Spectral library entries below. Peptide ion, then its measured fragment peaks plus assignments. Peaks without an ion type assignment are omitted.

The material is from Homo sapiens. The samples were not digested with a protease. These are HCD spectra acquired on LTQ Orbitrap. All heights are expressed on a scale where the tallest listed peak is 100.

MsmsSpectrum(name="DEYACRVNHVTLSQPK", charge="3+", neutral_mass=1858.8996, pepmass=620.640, mass=[244.165, 673.386, 951.396, 217.081, 110.071, 136.075, 544.731, 245.076, 129.102, 808.420, 726.889, 772.454, 1088.454, 226.154, 459.255, 572.339, 355.196, 635.784, 147.112, 644.789, 594.264, 215.138, 691.371, 799.911, 718.375, 187.143, 354.212, 614.964, 735.841], y=[100, 96, 73, 65, 65, 50, 45, 44, 39, 38, 32, 25, 25, 22, 19, 14, 14, 13, 12, 12, 12, 12, 11, 10, 9, 9, 9, 7, 7], annotation=["y2", "y6", "b8", "a2", "Imm-H", "Imm-Y", "b9++", "b2", "y1-H2O", "y14++", "y13++", "y7", "b9", "y2-H2O", "y4", "y5", "y3-NH3", "b11-H2O++", "y1", "b11++", "b10++", "int TL", "y12++", "y14-NH3++", "y13-NH3++", "int TL-CO", "y3-H2O", "p-NH3+++", "b13-H2O++"])
Probability correct: 99%

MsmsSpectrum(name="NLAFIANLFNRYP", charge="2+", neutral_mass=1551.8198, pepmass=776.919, mass=[228.133, 994.505, 299.169, 200.139, 120.080, 1107.593, 1254.664, 136.075, 1325.693, 923.466, 696.345, 446.238, 435.233, 116.070, 549.275], y=[100, 85, 79, 78, 60, 56, 48, 42, 33, 28, 24, 17, 14, 12, 12], annotation=["b2", "y8", "b3", "a2", "Imm-F", "y9", "y10", "Imm-Y", "y11", "y7", "y5", "b4", "y3", "y1", "y4"])
Probability correct: 99%

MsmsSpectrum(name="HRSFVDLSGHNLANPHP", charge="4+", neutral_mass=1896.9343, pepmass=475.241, mass=[110.071, 371.684, 116.070, 417.538, 120.080, 742.362, 625.803, 235.118, 528.266, 774.886, 682.346, 717.864, 999.499, 568.783, 455.232, 253.129, 535.261, 428.226], y=[100, 41, 32, 30, 29, 28, 25, 23, 20, 19, 19, 18, 14, 14, 13, 12, 11, 10], annotation=["Imm-H", "b6++", "y1", "b11+++", "Imm-F", "b6", "b11++", "y2-H2O", "b4", "b14++", "b12++", "b13++", "b9", "b10++", "b12+++", "y2", "y5", "b7++"])
Probability correct: 99%

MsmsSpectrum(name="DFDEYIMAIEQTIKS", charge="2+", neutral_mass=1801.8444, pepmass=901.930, mass=[235.107, 245.076, 378.128, 1020.534, 234.144, 263.101, 670.231, 1133.614, 507.169, 120.080, 408.138, 136.075, 889.496, 818.454, 1002.527, 217.080, 576.333, 442.229], y=[100, 81, 63, 62, 53, 46, 45, 44, 43, 43, 40, 39, 28, 27, 25, 24, 23, 21], annotation=["a2", "int DE", "b3", "y9", "y2", "b2", "b5", "y10", "b4", "Imm-F", "int DEY", "Imm-Y", "y8", "y7", "y9-H2O", "int DE-CO", "y5", "int AIEQ"])
Probability correct: 99%